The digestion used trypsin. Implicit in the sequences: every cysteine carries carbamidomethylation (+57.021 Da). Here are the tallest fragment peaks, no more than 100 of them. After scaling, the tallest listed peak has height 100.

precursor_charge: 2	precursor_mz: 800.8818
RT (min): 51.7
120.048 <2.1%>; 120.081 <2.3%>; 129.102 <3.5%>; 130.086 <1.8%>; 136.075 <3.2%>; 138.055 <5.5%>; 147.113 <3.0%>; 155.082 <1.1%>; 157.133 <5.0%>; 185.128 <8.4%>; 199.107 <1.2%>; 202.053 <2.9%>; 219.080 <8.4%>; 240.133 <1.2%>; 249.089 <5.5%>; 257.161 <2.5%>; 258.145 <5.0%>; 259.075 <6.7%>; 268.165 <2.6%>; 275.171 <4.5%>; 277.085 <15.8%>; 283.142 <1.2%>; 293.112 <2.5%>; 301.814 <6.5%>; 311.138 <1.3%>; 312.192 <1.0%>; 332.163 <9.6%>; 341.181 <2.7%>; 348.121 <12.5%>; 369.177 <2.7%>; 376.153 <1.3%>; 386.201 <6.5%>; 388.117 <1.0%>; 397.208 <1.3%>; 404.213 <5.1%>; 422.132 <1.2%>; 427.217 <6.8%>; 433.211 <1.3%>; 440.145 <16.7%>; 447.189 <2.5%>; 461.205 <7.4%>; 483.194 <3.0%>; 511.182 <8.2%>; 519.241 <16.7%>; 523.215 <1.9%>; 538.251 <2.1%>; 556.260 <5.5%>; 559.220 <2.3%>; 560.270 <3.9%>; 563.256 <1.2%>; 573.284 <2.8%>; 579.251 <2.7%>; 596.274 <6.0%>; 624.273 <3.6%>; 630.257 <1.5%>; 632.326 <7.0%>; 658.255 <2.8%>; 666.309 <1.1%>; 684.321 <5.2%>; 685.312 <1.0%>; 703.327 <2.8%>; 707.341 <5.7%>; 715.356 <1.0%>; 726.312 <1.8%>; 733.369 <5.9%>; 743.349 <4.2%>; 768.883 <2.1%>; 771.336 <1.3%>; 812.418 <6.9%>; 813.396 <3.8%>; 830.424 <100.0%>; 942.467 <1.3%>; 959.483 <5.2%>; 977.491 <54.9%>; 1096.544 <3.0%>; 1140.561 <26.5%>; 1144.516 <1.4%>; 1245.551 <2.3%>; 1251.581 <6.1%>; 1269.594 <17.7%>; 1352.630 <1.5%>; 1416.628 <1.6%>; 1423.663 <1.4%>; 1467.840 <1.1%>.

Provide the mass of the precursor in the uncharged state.
That works out to 1599.749 Da: (m/z − 1.00728) × 2.

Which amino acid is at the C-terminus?
Lysine, written K.

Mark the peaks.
{"830.42": "y7", "977.49": "y8", "1140.56": "y9", "1269.59": "y10", "440.15": "internal M[+15.9949]EY", "519.24": "y4", "277.09": "internal M[+15.9949]E", "348.12": "internal AM[+15.9949]E", "332.16": "b3", "219.08": "internal AM[+15.9949]", "185.13": "b2", "511.18": "internal AM[+15.9949]EY", "461.21": "b4", "632.33": "y5", "812.42": "y7-18", "427.22": "internal PTID", "259.08": "internal M[+15.9949]E-18", "386.20": "y3-18", "1251.58": "y10-18", "596.27": "a5", "733.37": "y6", "707.34": "b6-64", "556.26": "internal PTIDE", "249.09": "internal M[+15.9949]E-28", "959.48": "y8-18", "684.32": "internal PTIDEQ", "404.21": "y3", "157.13": "a2", "258.15": "y2-17", "275.17": "y2", "560.27": "b5-64", "813.40": "y7-17", "624.27": "b5", "129.10": "y1-18", "136.08": "imm(Y)", "147.11": "y1", "268.17": "b3-64", "293.11": "internal EY", "257.16": "y2-18", "120.08": "imm(F)", "768.88": "prec-64^2+", "130.09": "y1-17", "1416.63": "y11", "1352.63": "y11-64", "1423.66": "y12-64", "397.21": "b4-64", "433.21": "a4", "311.14": "internal YF", "771.34": "b6", "199.11": "internal PT", "283.14": "internal YF-28", "715.36": "y6-18", "312.19": "internal PTI"}

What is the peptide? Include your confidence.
{"IAM[+15.9949]EYFPTIDEQK": "99%"}

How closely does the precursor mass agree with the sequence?
Error 0.0 ppm vs. calculated m/z 800.8818.

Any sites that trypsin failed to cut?
No missed sites.

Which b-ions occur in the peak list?
b2, b3, b4, b5 and b6.

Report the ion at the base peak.
The ion at m/z 830.424 is y7, corresponding to the last 7 residues (PTIDEQK), charge 1+.